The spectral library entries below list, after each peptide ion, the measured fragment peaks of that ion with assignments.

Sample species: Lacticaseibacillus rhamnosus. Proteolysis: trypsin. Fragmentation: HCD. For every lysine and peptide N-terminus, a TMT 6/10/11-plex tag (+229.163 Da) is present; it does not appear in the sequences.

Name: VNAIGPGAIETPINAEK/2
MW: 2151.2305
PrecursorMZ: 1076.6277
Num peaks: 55
121.826 134
122.819 299
122.826 289
122.840 193
131.322 174
133.200 156
150.382 189
150.401 210
151.626 191
151.636 238
188.011 149
190.346 223
190.360 172
191.899 167
191.911 414
191.922 303
223.386 129
228.890 999
230.170 514 cleaved tag
247.343 155
248.624 146
250.652 471
250.670 280
329.239 258 b1
330.511 136
331.340 196
376.276 214 y1
443.281 243 b2
487.295 226
487.337 324
491.161 169
491.253 289
491.309 487
491.346 200
496.261 140
514.319 491 b3
627.403 697 b4
637.755 164
684.424 322 b5
761.432 386
761.514 211
767.637 776
767.720 315
900.532 302 y6
1001.574 218 y7
1022.625 236 b9
1068.110 404 parent-17(2+)
1325.384 381
1353.688 288
1427.954 195
1468.825 240 y12
1525.849 307 y13
1995.083 206
2032.178 224
2032.511 234
Confidence: 0.99

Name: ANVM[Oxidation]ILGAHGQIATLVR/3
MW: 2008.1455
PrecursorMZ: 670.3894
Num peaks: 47
110.071 935 imm(H)
122.832 228
122.840 389
131.501 171
151.654 362
175.119 350 y1
190.352 378
191.935 597
191.946 327
228.885 433
230.170 226 cleaved tag
250.688 531
250.704 313
331.181 477
331.376 342
331.398 172
467.153 160
486.516 173
486.752 213
487.287 539
491.337 628
491.466 173
498.296 199
514.321 283 b3
559.356 220 y5
618.356 207 y12(2+)
637.359 315
643.384 305
649.056 982 parent-64(3+)
661.351 378 b4
761.357 239
767.683 394
767.781 628
832.435 999
857.518 787 y8
994.581 213 y9
1122.636 443 y11
1160.625 245
1325.434 358
1325.628 291
1351.065 212
1353.566 276
1411.471 225
1427.919 343
1642.544 226
1795.029 220
2032.291 303
Confidence: 0.99

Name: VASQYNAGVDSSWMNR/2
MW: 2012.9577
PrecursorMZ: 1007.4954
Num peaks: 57
111.944 183
111.999 194
122.821 355
122.826 301
122.834 211
148.043 202
150.227 193
151.628 204
151.635 249
175.118 179 y1
190.329 243
190.339 217
191.875 200
191.890 312
191.908 382
191.918 356
191.935 188
205.869 158
216.054 167
228.882 365
228.898 346
230.170 614 cleaved tag
250.613 235
250.645 398
250.662 365
301.244 314 a1
329.238 459 b1
400.276 391 b2
408.953 166
487.200 205
487.244 385
487.309 319 b3
491.261 569
491.306 278
605.693 171
615.366 231 b4
761.310 318
761.392 267 b5-17
761.442 209
767.620 999
767.704 243
778.433 220 b5
780.346 711 y6
892.473 345 b6
998.972 795 parent-17(2+)
1049.217 203
1051.460 258 y9
1122.498 252 y10
1148.889 217
1234.621 403 b10
1325.358 341
1353.530 360
1399.600 279 y12
1685.738 432 y15
1855.819 310
1856.838 580
2032.535 267
Confidence: 0.90

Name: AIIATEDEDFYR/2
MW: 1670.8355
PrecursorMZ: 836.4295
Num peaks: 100
112.087 78 imm(R-17)
116.071 39
120.081 198 imm(F)
122.844 55
136.076 236 imm(Y)
151.660 51
157.109 53 y1-18
158.092 63 y1-17
168.304 47
168.415 38
175.119 564 y1
175.156 56
176.159 90
188.160 111
190.335 38
191.947 66
206.092 40
228.895 111
230.170 999 cleaved tag
245.077 55 int. ED
250.690 43
250.707 61
273.213 279 a1
283.145 61
301.207 912 b1
301.241 138
321.156 169 y2-17
329.238 209
338.182 79 y2
360.102 52 int. DED
376.275 226
386.296 256 a2
405.749 37
414.291 832 b2
442.277 47
457.297 202
468.223 78 y3-17
475.345 69
485.250 858 y3
487.282 52
491.355 87
491.402 44
499.380 74 a3
527.376 503 b3
528.333 82
583.251 66 y4-17
589.385 63
598.413 358 b4
600.278 193 y4
629.383 116
699.459 185 b5
703.428 75
729.320 486 y5
742.468 60
761.326 69
767.730 98
767.826 39
810.492 55 b6-18
814.913 50
816.515 154
827.325 40 y6-17
827.412 213 parent-18(2+)
828.002 94
828.495 318 b6
844.349 122 y6
857.492 259
931.538 102
943.529 311 b7
970.575 39
973.387 73 y7
1044.621 73
1072.572 69 b8
1074.437 128 y8
1084.614 78
1145.474 331 y9
1145.670 104
1187.599 437 b9
1198.669 85
1216.703 75
1258.559 375 y10
1297.725 83
1325.251 62
1327.752 53
1334.669 77 b10
1335.671 91 b10 iso1
1344.765 103
1353.460 39
1371.641 236 y11
1411.431 46
1442.677 103
1443.660 136
1443.869 40
1496.693 77
1497.693 84
1498.676 54
1498.884 42
1513.717 262
1514.706 854
1515.686 667
1515.904 165
Confidence: 0.99